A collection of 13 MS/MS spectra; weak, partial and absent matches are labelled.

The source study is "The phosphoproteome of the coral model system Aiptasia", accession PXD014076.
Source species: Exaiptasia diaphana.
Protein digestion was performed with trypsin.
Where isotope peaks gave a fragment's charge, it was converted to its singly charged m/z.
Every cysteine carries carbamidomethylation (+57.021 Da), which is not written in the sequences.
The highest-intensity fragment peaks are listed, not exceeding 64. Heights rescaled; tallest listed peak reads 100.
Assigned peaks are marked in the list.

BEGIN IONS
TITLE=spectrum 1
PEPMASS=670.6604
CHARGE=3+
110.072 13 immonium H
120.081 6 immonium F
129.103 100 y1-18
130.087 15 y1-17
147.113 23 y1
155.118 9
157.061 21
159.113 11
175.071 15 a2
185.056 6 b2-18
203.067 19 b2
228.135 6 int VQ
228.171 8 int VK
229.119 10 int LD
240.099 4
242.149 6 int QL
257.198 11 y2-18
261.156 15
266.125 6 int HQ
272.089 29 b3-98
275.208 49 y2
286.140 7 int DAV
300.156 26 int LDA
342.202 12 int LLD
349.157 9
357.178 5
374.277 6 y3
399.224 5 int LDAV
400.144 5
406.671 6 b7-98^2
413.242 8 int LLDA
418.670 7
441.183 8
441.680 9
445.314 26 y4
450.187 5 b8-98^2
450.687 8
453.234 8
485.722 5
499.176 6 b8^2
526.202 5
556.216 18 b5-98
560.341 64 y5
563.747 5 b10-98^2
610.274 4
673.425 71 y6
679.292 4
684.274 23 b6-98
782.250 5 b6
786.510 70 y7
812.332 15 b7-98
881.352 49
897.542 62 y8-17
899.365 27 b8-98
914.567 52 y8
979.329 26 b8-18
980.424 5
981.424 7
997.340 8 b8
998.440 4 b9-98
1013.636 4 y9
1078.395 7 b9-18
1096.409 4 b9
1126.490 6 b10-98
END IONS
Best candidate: SDS(+79.97)FHQQSVQLLDAVKK
How sure: 0.95
Modifications: phosphorylation on S3; Precursor error: -1.3 ppm; Intensity explained: 82%; Precursor neutral mass: 2008.959 Da; Order taken from the database: S1-D2, S3-Q6, Q7-S8

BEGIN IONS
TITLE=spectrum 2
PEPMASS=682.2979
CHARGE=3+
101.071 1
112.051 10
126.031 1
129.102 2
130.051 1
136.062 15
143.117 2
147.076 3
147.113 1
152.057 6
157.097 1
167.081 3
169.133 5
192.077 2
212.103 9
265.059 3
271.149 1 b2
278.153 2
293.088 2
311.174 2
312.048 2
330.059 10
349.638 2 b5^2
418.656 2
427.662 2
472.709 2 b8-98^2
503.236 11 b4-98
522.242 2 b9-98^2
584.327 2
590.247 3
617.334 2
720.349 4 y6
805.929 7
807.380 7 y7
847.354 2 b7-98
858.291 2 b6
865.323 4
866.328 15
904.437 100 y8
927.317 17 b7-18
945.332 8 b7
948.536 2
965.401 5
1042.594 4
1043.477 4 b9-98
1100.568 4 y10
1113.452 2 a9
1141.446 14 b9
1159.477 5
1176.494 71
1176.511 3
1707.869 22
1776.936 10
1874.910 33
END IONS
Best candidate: RNS(+79.97)YPCSPVPSSSELER
How sure: 0.99
Modifications: phosphorylation on S3; Precursor error: -0.1 ppm; Intensity explained: 40%; Precursor neutral mass: 2043.872 Da; Order taken from the database: R1-N2, S3-P5, P8-V9, S12-R17

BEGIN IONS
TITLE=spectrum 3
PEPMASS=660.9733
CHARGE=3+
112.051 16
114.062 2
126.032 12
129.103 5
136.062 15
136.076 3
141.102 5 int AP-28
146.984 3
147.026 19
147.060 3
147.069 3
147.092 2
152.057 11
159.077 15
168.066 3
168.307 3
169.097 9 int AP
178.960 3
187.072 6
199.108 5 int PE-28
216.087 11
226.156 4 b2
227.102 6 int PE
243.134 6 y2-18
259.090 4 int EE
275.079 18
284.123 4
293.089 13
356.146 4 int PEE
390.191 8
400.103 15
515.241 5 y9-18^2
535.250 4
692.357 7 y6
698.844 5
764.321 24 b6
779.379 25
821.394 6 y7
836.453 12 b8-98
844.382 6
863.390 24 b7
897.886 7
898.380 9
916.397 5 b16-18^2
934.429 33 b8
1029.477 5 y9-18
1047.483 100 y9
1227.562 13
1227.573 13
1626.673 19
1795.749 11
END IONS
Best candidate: KPS(+79.97)LEEVAPEESESKEL
How sure: 0.90
Modifications: phosphorylation on S3; Precursor error: +0.2 ppm; Intensity explained: 46%; Precursor neutral mass: 1979.898 Da; Order taken from the database: K1-P2, S3-E6, P9-E10, S12-L17

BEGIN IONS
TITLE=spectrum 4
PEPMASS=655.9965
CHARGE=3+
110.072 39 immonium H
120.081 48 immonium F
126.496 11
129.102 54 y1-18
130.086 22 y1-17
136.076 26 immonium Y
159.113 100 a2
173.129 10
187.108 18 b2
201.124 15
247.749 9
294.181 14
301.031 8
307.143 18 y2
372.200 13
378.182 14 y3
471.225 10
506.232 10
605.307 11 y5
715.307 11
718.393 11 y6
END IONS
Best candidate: SVEETFHAAYLLVQACK
How sure: 0.90
Modifications: only the fixed ones; Precursor error: +0.5 ppm; Intensity explained: 76%; Precursor neutral mass: 1964.968 Da; Order taken from the database: S1-V2, E3-L11, V13-Q14, C16-K17

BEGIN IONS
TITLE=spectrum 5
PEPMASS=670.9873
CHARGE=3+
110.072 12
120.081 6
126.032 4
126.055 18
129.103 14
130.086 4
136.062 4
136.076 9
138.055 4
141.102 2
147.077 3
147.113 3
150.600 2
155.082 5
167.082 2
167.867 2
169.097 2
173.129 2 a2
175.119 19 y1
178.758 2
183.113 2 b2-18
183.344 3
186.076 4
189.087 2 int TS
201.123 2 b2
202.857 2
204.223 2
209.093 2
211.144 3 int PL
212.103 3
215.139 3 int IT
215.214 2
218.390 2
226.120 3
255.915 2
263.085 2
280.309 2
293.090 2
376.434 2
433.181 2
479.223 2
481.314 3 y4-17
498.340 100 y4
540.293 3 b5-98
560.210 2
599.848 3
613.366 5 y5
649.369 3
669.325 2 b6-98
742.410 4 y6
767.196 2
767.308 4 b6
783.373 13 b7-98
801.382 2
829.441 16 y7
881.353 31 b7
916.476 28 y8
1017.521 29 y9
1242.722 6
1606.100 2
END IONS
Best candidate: LSRS(+79.97)NENITSSEDPLLR
How sure: 0.70
Alternative assignments: LS(+79.97)RSNENITSSEDPLLR - 0.30
Precursor neutral mass: 2009.940 Da

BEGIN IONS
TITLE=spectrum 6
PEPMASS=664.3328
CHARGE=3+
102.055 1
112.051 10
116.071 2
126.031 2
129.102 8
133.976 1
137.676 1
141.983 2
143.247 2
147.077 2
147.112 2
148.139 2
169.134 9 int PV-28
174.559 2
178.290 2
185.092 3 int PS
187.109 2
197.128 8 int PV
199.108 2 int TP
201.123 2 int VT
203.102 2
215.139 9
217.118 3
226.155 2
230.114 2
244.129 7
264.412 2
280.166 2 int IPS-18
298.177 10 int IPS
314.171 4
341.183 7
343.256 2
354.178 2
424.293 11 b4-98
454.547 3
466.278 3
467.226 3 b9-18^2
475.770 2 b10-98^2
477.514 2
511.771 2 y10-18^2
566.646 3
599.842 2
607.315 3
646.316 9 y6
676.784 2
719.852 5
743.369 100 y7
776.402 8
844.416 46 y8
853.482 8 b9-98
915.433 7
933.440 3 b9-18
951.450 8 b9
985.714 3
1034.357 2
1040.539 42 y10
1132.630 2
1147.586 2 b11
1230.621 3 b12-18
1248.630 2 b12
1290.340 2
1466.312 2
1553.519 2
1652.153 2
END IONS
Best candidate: KIS(+79.97)IPSGSTPVTPSTDAPR
How sure: 0.55
Alternative assignments: KISIPS(+79.97)GSTPVTPSTDAPR - 0.25; KISIPSGS(+79.97)TPVTPSTDAPR - 0.05; KISIPSGST(+79.97)PVTPSTDAPR - 0.05
Precursor neutral mass: 1989.977 Da

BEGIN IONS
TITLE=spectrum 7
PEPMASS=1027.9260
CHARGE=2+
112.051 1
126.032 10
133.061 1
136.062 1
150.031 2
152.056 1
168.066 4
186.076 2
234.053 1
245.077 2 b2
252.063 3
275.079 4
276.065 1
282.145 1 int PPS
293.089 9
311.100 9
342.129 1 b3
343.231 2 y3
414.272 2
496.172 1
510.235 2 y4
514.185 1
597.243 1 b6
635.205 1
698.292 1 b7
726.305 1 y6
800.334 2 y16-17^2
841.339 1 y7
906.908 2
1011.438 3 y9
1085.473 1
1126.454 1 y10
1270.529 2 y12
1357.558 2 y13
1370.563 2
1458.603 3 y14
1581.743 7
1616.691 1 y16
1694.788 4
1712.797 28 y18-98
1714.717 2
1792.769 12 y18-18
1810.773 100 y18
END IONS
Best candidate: DEPPSATSGSDGIDTDS(+79.97)PVK
How sure: 0.98
Modifications: phosphorylation on S17; Precursor error: +0.5 ppm; Intensity explained: 70%; Precursor neutral mass: 2053.837 Da; Order taken from the database: D1-E2, S5-A6, G9-S10, G12-I13, T15-D16, P18-K20

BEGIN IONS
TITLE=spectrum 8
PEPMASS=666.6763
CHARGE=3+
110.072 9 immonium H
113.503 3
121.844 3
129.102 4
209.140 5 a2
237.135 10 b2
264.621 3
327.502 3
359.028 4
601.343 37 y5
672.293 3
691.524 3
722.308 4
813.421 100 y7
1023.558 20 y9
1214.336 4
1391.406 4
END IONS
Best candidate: HVHTEEKNPLPDAQNIR
How sure: 0.90
Modifications: none; Precursor error: -0.4 ppm; Intensity explained: 82%; Precursor neutral mass: 1997.007 Da; Order taken from the database: H1-V2, H3-N8, P9-L10, P11-D12, A13-R17

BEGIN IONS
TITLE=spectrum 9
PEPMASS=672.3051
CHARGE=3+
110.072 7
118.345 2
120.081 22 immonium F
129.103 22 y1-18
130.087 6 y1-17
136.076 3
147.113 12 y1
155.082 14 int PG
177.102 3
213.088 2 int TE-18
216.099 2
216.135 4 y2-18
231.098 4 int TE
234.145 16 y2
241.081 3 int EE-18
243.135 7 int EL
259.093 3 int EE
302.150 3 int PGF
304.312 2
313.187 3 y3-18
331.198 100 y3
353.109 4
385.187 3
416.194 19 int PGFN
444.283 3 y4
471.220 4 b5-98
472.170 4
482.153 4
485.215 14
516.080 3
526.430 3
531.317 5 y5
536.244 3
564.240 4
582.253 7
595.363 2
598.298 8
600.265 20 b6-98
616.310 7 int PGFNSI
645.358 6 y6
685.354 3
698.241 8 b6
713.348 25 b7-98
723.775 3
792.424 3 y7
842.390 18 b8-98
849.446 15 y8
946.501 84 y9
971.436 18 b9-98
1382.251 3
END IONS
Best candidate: KS(+79.97)DGTELEEPGFNSIPSK
How sure: 0.70
Alternative assignments: KSDGT(+79.97)ELEEPGFNSIPSK - 0.30
Precursor neutral mass: 2013.893 Da

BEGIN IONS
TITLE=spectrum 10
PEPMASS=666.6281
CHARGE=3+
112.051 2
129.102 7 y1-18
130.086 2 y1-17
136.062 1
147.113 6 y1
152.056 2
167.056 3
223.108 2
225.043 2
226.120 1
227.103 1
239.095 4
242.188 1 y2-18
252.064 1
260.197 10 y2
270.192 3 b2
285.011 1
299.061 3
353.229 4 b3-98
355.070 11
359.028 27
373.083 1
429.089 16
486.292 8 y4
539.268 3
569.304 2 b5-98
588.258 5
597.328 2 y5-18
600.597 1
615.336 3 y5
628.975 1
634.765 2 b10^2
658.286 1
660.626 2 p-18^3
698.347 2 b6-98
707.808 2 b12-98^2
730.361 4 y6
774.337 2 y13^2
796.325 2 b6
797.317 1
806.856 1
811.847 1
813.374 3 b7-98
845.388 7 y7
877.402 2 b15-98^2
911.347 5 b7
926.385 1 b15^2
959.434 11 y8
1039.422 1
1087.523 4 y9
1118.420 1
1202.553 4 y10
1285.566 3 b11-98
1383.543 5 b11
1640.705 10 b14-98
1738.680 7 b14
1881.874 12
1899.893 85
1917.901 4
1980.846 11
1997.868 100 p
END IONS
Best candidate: RLT(+79.97)TDEDKNDDEPELK
How sure: 0.90
Alternative assignments: RLTT(+79.97)DEDKNDDEPELK - 0.05
Modifications: phosphorylation on T3; Precursor error: -0.1 ppm; Intensity explained: 52%; Precursor neutral mass: 1996.862 Da; Order taken from the database: R1-L2, T4-E6, P13-E14

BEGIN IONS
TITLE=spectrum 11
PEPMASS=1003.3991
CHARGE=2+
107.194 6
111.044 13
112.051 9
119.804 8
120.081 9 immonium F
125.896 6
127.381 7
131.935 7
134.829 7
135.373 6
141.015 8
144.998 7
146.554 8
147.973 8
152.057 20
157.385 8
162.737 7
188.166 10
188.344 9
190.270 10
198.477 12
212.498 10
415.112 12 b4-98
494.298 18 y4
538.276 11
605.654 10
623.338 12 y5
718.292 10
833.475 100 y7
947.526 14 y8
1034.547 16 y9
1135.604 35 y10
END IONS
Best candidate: DDS(+79.97)DDENTSNPIESFLK
How sure: 0.85
Modifications: phosphorylation on S3; Precursor error: -0.0 ppm; Intensity explained: 50%; Precursor neutral mass: 2004.784 Da; Order taken from the database: D1-N7, P11-I12, S14-K17

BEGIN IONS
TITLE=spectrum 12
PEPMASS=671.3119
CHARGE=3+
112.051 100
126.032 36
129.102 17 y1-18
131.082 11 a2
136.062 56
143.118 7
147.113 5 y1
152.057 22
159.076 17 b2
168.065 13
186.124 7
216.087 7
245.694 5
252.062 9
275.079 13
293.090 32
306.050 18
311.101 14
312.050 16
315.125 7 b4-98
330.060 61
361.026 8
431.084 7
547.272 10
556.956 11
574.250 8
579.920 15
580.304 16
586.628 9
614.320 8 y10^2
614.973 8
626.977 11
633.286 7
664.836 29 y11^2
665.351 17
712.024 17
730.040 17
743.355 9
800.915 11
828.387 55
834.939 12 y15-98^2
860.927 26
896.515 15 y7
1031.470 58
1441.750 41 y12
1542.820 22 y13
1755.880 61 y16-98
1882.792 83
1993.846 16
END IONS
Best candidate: ASSS(+79.97)GTLTESDIHLEKEK
How sure: 0.50
Alternative assignments: ASS(+79.97)SGTLTESDIHLEKEK - 0.30; ASSSGT(+79.97)LTESDIHLEKEK - 0.15
Precursor neutral mass: 2010.914 Da

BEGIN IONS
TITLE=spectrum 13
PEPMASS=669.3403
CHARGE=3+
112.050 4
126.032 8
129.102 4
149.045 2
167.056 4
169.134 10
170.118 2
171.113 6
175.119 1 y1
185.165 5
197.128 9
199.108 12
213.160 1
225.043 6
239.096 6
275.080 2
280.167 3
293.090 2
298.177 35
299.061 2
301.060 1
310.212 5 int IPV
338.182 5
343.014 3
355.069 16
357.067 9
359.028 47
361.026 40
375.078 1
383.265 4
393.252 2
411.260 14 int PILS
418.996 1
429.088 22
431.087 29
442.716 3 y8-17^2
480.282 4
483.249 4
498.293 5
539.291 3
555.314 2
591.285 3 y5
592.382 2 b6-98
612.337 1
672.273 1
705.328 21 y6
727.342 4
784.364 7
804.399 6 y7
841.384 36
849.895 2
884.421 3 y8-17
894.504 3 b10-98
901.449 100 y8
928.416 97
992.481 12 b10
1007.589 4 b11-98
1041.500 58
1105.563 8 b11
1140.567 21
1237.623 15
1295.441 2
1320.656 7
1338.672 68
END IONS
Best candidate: AKS(+79.97)PILSGTGIPVNSTNNR
How sure: 0.40
Alternative assignments: AKSPILS(+79.97)GTGIPVNSTNNR - 0.40; AKSPILSGT(+79.97)GIPVNSTNNR - 0.05
Precursor neutral mass: 2004.999 Da